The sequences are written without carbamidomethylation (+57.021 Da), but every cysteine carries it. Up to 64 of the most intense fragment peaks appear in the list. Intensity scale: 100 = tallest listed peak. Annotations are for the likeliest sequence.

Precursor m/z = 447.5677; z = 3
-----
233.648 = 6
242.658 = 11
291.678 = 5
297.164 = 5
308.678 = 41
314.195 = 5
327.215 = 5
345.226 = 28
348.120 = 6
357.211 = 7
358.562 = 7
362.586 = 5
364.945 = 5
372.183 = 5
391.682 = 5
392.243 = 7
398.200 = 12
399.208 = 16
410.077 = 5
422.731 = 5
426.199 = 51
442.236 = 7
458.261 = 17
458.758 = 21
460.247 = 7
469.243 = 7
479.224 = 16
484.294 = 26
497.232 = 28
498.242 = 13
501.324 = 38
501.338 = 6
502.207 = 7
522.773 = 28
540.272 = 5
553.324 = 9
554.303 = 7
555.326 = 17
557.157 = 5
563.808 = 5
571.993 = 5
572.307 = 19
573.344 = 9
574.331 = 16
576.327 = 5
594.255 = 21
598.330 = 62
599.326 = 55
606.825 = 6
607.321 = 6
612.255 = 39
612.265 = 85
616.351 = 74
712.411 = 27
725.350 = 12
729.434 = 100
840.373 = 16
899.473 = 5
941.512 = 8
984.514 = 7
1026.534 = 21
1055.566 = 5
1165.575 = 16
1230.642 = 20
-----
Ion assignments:
m/z 616.351: y(6)
m/z 598.330: y(6)-H2O
m/z 599.326: y(6)-NH3
m/z 308.678: y(6)++
m/z 345.226: y(3)
m/z 725.350: b(7)
m/z 984.514: y(9)-H2O
m/z 606.825: y(12)-NH3++
m/z 327.215: y(3)-H2O
m/z 1055.566: y(10)-H2O
Candidate: [Gln->pyro-Glu]-QGVALWSGDVVAR
Est. probability: 0.25
Could also be: DVAPLAPRCWR, 0.05; anything else, 0.70
The fragments do not clearly separate these candidates.

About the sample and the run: In terms of species, the sample is from Caulobacter vibrioides NA1000. The sample: strain: NA1000; material: whole cells. Digest: trypsin. Instrument used: timsTOF Pro.